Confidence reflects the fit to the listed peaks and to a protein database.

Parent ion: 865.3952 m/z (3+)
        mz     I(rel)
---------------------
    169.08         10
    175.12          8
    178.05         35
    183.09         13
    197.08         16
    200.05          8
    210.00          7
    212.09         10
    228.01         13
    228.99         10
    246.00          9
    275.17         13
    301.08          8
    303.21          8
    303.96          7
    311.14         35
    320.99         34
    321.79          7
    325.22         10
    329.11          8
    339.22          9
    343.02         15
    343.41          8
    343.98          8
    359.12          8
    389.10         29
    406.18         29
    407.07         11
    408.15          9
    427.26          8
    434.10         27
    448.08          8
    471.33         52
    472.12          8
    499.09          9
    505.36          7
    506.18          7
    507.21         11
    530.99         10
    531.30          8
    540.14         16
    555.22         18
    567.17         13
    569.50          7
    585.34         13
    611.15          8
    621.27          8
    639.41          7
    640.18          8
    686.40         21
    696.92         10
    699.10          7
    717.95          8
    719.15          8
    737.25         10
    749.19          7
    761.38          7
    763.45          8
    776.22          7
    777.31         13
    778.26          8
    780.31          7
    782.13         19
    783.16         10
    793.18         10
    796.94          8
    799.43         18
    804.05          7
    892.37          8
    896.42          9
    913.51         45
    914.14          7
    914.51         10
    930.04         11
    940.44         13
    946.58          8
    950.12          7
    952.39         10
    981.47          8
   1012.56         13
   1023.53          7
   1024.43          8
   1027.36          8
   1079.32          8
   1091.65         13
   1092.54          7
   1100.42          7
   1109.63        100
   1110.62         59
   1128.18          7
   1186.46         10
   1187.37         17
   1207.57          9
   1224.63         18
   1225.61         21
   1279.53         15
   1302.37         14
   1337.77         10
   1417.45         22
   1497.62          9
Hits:
* C(+57.02)C(+57.02)LDTC(+57.02)GTEC(+57.02)LDPVNITNPVKK: 99%
PTMs: carbamidomethylation on C1, carbamidomethylation on C2, carbamidomethylation on C6 and carbamidomethylation on C10
Molecular formula: C105H176N30O38S4
Calculated monoisotopic mass: 2593.1645 Da
Mass error: -0.3 ppm
Bond coverage: 12 of 21
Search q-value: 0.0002
Observed mass: 2593.164 Da
Residues the ladder does not order: T5-C10, L11-D12, P19-V20
Marked peaks: y2 = 275.17, b2 = 320.99, b3 = 434.10, y4 = 471.33, y5 = 585.34, y6 = 686.40, y7 = 799.43, y8 = 913.51, y9 = 1012.56, y18^2 = 1023.53, b9-H2O = 1079.32, y10-H2O = 1091.65, y10-H2O iso1 = 1092.54, y10 = 1109.63, y10 iso1 = 1110.62, y11 or b21^2 = 1224.63, y12 = 1337.77

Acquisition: For digestion, trypsin was used. Ions fragmented via HCD. The fragment scans are low resolution (about ±0.5 m/z).